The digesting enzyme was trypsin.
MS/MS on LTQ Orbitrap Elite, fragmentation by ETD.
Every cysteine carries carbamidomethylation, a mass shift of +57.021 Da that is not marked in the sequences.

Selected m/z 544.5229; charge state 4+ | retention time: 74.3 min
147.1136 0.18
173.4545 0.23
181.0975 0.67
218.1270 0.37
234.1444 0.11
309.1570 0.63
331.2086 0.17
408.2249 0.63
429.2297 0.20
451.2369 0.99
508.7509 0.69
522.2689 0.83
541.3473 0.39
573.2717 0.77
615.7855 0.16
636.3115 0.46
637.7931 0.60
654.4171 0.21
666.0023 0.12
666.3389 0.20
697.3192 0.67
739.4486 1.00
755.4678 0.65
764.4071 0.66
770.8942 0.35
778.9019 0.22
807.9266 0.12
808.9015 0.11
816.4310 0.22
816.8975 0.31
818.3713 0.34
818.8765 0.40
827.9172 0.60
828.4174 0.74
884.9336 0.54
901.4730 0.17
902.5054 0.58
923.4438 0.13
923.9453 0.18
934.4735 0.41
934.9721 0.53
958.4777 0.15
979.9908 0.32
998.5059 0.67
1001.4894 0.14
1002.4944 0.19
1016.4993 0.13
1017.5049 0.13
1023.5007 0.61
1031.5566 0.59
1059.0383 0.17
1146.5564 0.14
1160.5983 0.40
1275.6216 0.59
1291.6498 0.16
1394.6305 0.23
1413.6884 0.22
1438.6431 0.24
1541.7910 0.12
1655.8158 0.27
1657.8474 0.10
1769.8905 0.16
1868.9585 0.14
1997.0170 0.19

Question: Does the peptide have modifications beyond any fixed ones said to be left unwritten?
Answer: Nope.

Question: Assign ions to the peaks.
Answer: 147.1136 [y1]; 234.1444 [y2]; 654.4171 [y6]; 755.4678 [y7]; 1291.6498 [y11]; 218.1270 [z2]; 331.2086 [z3]; 541.3473 [z5]; 739.4486 [z7]; 902.5054 [z8]; 1031.5566 [z9]; 1160.5983 [z10]; 1275.6216 [z11]; 770.8942 [z13 2+]; 827.9172 [z14 2+]; 884.9336 [z15 2+]; 934.4735 [z16 2+]; 998.5059 [z17 2+]; 666.0023 [z17 3+]; 181.0975 [c1]; 309.1570 [c2]; 408.2249 [c3]; 522.2689 [c4]; 636.3115 [c5]; 764.4071 [c6]; 901.4730 [c7]; 451.2369 [c7 2+]; 1016.4993 [c8]; 508.7509 [c8 2+]; 573.2717 [c9 2+]; 637.7931 [c10 2+]; 818.3713 [c13 2+]; 923.4438 [c15 2+]; 979.9908 [c16 2+]; 1023.5007 [c17 2+]; 1413.6884 [z12+H]; 1541.7910 [z13+H]; 666.3389 [z17 3+ 13C]; 818.8765 [c13 2+ 13C]; 828.4174 [z14 2+ 13C]; 923.9453 [c15 2+ 13C]; 934.9721 [z16 2+ 13C]; 1017.5049 [c8 13C]

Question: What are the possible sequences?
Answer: YQVNNKHDEEYTPLPLSK
Estimated probability: 99%
Other contenders: n/a

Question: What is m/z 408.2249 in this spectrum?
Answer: The ion c3 accounts for m/z 408.2249: the first 3 residues (YQV), charge 1+.

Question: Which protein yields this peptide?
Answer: Phospholipase A and acyltransferase 3 (Plaat3, Q8R3U1), residues 74 to 91.

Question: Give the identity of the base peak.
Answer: m/z 739.4486 = z7; the last 7 residues (TPLPLSK), charge 1+.

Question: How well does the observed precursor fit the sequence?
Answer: The error is -0.9 ppm, given a calculated m/z of 544.5234.